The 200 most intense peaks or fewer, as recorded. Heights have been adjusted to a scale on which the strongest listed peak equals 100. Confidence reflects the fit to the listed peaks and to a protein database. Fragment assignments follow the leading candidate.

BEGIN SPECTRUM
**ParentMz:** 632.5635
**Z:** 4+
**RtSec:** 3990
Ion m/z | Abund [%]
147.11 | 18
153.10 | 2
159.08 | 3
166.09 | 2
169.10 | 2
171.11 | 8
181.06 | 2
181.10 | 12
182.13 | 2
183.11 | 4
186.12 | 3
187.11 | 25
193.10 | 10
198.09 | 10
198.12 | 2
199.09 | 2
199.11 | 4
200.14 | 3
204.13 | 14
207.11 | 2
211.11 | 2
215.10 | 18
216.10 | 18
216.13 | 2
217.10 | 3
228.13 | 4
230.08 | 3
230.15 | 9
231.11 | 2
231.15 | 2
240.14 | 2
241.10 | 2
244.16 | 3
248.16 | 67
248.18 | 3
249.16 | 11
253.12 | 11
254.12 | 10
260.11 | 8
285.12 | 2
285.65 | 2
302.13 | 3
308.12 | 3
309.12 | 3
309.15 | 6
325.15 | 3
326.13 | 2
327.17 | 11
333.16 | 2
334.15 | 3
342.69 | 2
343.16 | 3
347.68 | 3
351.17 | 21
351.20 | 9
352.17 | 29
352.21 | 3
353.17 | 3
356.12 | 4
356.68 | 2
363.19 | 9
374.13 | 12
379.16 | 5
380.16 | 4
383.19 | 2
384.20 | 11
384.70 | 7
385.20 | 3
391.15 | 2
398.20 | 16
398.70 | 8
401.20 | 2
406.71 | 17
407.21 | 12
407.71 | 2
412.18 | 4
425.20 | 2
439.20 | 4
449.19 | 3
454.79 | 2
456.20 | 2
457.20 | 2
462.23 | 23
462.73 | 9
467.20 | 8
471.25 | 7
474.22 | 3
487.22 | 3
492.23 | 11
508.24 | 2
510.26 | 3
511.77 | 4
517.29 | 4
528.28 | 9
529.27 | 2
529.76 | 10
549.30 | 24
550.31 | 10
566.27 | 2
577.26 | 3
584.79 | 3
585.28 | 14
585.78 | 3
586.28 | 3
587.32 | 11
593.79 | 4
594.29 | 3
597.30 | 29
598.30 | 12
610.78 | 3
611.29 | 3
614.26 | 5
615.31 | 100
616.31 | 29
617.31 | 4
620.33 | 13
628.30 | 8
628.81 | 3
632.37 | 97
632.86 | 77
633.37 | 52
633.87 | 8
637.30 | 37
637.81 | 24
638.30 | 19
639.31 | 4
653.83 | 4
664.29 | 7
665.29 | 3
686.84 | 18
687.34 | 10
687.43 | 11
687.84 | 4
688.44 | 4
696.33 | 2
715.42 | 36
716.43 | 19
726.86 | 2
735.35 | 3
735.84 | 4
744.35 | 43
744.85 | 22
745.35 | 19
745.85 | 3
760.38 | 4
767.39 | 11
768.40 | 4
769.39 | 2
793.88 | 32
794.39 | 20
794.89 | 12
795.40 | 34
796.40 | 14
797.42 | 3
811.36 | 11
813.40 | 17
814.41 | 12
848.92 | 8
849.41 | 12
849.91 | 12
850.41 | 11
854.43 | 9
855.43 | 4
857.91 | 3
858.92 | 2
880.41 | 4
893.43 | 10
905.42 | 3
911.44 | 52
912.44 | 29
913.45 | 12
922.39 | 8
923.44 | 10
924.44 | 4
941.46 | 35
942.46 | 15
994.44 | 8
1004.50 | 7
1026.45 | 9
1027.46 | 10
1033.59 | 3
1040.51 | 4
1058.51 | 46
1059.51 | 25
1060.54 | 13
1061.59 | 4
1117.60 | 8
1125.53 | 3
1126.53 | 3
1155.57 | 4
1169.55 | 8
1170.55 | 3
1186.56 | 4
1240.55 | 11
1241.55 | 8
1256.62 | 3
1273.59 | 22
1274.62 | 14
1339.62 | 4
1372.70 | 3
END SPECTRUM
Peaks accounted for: {"147.11": "y1 +K", "248.16": "y2 +T", "363.19": "y3 +D", "492.23": "y4 +E", "620.33": "y5 +K", "767.39": "y6 +F", "384.20": "y6^2", "854.43": "y7 +S", "911.44": "y8 +G", "1058.51": "y9 +F", "529.76": "y9^2", "1186.56": "y10 +Q", "593.79": "y10^2", "1273.59": "y11 +S", "637.30": "y11^2", "425.20": "y11^3", "686.84": "y12^2 +V", "744.35": "y13^2 +D", "793.88": "y14^2 +V", "857.91": "y15^2 +Q", "471.25": "b5", "528.28": "b6 +G", "615.31": "b7 +S", "356.68": "b8^2 +P", "813.40": "b9 +T", "941.46": "b10 +Q", "1155.57": "b12 +VD", "230.15": "y2-18", "474.22": "y4-18", "893.43": "y8-18", "1040.51": "y9-18", "1169.55": "y10-17", "584.79": "y10-18^2", "585.28": "y10-17^2", "735.35": "y13-18^2", "735.84": "y13-17^2", "848.92": "y15-18^2", "849.41": "y15-17^2", "510.26": "b6-18", "597.30": "b7-18", "347.68": "b8-18^2", "795.40": "b9-18", "398.20": "b9-18^2", "923.44": "b10-18", "462.23": "b10-18^2", "511.77": "b11-18^2", "726.86": "b15-17^2", "587.32": "a7", "628.30": "precursor-17^4", "169.10": "internal-VS-18", "171.11": "internal-LG", "181.10": "internal-PT-18", "187.11": "internal-VS", "198.09": "internal-SQ-18", "199.11": "internal-PT", "200.14": "internal-QV-28", "215.10": "internal-VD", "216.10": "internal-SQ", "228.13": "internal-QV", "230.08": "internal-GGD", "302.13": "internal-DVS", "309.15": "internal-PTQ-18", "327.17": "internal-PTQ", "333.16": "internal-QFG", "343.16": "internal-QVD", "401.20": "internal-VDVS", "439.20": "internal-FGSF", "199.09": "internal-SQ-18+i", "217.10": "internal-SQ+i", "231.15": "y2-18+i", "249.16": "y2+i", "398.70": "b9-18^2+i", "462.73": "b10-18^2+i", "585.78": "y10-17^2+i", "586.28": "y10-17^2+2i", "594.29": "y10^2+i", "598.30": "b7-18+i", "616.31": "b7+i", "617.31": "b7+2i", "637.81": "y11^2+i", "687.34": "y12^2+i", "687.84": "y12^2+2i", "744.85": "y13^2+i", "745.35": "y13^2+2i", "745.85": "y13^2+3i", "768.40": "y6+i", "794.39": "y14^2+i", "794.89": "y14^2+2i", "796.40": "b9-18+i", "814.41": "b9+i", "849.91": "y15-17^2+i", "850.41": "y15-17^2+2i", "855.43": "y7+i", "912.44": "y8+i", "924.44": "b10-18+i", "942.46": "b10+i", "1059.51": "y9+i", "1170.55": "y10-17+i"}
First choice: KLGGDGSPTQVDVSQFGSFKEDTK [99%]
Modifications: none
Precursor error: +0.4 ppm
Explained intensity: 61%
From protein: Microtubule-associated protein 1B (Map1b, P15205)
Residues: 1488-1511

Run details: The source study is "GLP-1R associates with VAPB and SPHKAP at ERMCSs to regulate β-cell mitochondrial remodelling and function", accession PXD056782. Organism: Rattus norvegicus. The sample: material: beta cell line (insulinoma cells); extract: anti-FLAG co-immunoprecipitate, on-bead tryptic digest. The peptides come from proteins digested with trypsin. Run on Q Exactive, fragmented with HCD.